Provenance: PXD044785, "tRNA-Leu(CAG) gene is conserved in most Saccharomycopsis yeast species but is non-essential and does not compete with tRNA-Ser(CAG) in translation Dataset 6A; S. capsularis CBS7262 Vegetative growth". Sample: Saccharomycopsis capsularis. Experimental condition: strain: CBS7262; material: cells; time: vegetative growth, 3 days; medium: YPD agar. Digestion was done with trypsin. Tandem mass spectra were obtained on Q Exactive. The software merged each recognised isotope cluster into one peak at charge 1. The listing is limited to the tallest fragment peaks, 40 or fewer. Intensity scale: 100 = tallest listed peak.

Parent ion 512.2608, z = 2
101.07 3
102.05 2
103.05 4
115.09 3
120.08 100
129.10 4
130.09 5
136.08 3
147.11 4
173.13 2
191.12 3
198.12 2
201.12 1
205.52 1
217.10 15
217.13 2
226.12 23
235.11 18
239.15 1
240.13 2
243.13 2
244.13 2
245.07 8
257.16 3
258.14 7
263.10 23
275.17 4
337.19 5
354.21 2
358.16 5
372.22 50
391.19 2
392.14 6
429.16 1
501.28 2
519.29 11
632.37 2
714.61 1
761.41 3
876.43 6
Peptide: FDELFPQK
Conf.: firm
Modifications: none
Elemental formula: C49H70N10O14
Calculated mass: 1022.5073 Da
Mass error: -0.2 ppm
Share of listed intensity explained: 86%
Bonds covered: 7 of 7
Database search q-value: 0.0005
Measured neutral mass: 1022.507 Da
Annotation: {"120.08": "imm. F", "372.22": "y3+", "226.12": "int(PQ)", "263.10": "b2+", "235.11": "a2+", "519.29": "y4+", "245.07": "int(DE)", "258.14": "y2-NH3+", "876.43": "y7+", "392.14": "b3+", "130.09": "y1-NH3+", "358.16": "int(DEL)", "275.17": "y2+", "147.11": "y1+", "129.10": "y1-H2O+", "257.16": "y2-H2O+", "761.41": "y6+", "101.07": "imm. Q", "354.21": "y3-H2O+", "198.12": "int(PQ-CO)", "102.05": "imm. E", "632.37": "y5+", "243.13": "int(EL)", "501.28": "y4-H2O+"}